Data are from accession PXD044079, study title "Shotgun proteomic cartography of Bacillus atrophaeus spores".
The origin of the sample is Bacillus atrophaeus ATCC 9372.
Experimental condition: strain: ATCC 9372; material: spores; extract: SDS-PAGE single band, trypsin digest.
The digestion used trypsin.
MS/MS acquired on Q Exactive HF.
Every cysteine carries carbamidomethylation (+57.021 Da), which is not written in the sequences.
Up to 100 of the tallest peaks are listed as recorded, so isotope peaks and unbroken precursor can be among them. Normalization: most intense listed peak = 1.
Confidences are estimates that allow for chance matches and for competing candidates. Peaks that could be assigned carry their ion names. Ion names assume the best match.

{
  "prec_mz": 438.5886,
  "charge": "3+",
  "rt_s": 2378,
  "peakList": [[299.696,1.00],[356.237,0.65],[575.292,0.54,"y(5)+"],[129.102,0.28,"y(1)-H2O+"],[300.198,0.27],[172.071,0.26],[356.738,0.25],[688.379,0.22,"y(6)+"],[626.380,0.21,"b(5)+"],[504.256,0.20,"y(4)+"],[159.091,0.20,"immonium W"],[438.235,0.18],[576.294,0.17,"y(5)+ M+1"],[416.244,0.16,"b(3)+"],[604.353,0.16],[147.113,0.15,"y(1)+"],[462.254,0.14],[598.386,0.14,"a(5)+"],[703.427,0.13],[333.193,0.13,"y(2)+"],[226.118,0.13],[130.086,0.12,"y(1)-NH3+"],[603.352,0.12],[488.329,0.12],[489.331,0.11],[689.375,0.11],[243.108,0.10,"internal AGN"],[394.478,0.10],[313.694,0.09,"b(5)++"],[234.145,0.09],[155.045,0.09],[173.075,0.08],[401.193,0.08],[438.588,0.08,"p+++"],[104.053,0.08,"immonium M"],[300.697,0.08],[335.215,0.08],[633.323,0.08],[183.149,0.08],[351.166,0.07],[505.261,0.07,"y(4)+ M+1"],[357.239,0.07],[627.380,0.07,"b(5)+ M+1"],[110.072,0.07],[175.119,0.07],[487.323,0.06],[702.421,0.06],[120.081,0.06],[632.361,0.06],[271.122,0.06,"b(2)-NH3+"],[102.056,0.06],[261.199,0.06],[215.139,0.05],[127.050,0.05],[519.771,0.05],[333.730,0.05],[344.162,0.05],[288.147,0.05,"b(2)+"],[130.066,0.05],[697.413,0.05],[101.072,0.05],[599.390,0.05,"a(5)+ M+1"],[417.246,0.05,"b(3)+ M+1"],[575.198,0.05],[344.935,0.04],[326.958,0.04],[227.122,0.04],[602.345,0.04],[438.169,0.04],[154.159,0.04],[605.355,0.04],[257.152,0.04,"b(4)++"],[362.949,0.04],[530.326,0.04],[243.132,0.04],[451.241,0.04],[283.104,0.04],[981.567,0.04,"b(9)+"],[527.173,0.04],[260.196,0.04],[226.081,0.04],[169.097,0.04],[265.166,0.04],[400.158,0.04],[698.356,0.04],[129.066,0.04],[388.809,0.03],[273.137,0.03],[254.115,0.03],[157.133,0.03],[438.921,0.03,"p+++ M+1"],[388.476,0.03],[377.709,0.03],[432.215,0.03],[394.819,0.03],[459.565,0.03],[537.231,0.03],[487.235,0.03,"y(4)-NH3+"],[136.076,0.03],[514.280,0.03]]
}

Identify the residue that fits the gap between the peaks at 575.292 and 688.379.
The match is leucine or isoleucine (L/I): gap 113.087, residue mass 113.084.

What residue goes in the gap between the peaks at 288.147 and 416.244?
A gap of 128.097 fits lysine (K), residue mass 128.095.

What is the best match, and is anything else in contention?
MRKPIIAGNWK
Reliability: 99%

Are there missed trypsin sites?
The number of missed sites is 1: after R2.

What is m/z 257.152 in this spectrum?
Ion: b(4)++. m/z: 257.152. Corresponds to the first 4 residues (MRKP), charge 2+.

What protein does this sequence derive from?
Triosephosphate isomerase (tpiA, A0ABM5M187), residues 1 to 11.